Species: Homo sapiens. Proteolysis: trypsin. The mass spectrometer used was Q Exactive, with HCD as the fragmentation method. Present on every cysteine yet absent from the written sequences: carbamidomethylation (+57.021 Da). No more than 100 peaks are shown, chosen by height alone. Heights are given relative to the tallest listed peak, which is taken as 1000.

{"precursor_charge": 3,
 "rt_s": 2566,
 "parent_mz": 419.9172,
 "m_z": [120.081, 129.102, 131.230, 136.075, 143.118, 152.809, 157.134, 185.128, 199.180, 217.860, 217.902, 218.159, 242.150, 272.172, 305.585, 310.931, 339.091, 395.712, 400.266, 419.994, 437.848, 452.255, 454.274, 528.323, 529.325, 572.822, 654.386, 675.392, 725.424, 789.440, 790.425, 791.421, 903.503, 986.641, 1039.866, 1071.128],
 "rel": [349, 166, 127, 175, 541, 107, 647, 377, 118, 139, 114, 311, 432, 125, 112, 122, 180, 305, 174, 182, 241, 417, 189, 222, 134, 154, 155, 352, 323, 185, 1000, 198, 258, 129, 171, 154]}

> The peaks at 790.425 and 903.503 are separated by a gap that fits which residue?
A difference of 113.078 is observed; it matches leucine or isoleucine (L/I), residue mass 113.084.

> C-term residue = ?
Lysine, K.

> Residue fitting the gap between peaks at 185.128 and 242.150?
The gap equals 57.022 and corresponds to glycine (G), which has a residue mass of 57.021.

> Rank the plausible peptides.
  LAGIIN(+0.98)FQRPK (prob. 99%)

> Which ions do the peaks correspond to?
120.081	Imm-F
129.102	y1-H2O
157.134	a2
185.128	b2
242.150	b3
395.712	y6++
400.266	y3
452.255	y7++
528.323	y4
529.325	y4 13C
572.822	y10++
675.392	y5
790.425	y6
903.503	y7

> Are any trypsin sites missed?
No, none.